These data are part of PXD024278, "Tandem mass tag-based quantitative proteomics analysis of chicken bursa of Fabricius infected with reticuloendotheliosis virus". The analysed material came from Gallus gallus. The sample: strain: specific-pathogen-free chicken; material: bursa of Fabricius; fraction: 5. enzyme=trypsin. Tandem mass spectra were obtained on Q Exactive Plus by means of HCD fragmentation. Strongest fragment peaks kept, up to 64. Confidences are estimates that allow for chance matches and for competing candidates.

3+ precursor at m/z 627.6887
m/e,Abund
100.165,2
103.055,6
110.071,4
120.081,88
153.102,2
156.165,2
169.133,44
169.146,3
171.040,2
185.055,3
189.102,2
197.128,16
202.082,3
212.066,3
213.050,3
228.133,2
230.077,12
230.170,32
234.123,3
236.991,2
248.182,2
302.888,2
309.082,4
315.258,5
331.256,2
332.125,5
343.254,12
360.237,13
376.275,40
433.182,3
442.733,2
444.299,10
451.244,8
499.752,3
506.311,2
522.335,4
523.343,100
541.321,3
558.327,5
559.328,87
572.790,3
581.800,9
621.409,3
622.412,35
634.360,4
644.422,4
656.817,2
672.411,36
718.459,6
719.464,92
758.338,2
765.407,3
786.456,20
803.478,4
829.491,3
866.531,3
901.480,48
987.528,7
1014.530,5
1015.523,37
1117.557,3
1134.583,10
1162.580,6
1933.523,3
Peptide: (+229.16)-LTDINDNFPVFK(+229.16)
Conf.: 99%
PTMs: a TMT 6/10/11-plex tag on the N-terminus and a TMT 6/10/11-plex tag on K12
Chemical formula: C82[13C]8H139N17[15N]2O24
Calculated monoisotopic mass: 1880.0449 Da
Error: -0.4 ppm
Explained intensity: 83%
Cleavages seen: 11 of 11
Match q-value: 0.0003
Source protein: Cadherin-5 (CDH5, Q8AYD0)
Residues: 241-252
Protein's organism: Gallus gallus
Observed mass: 1880.044 Da
Stretches of unproven order: none
Assigned peaks:
  376.275 y1
  523.343 y2
  622.412 y3
  719.464 y4
  360.237 y4(2+)
  866.531 y5
  343.254 b1
  444.299 b2
  559.328 b3
  672.411 b4
  786.456 b5
  901.480 b6
  1015.523 b7
  541.321 b3-H2O
  315.258 a1
  987.528 a7
  169.133 internal PV-CO
  197.128 internal PV
  202.082 internal ND-CO
  228.133 internal IN
  230.077 internal ND
  120.081 Imm-F
  230.170 tag ion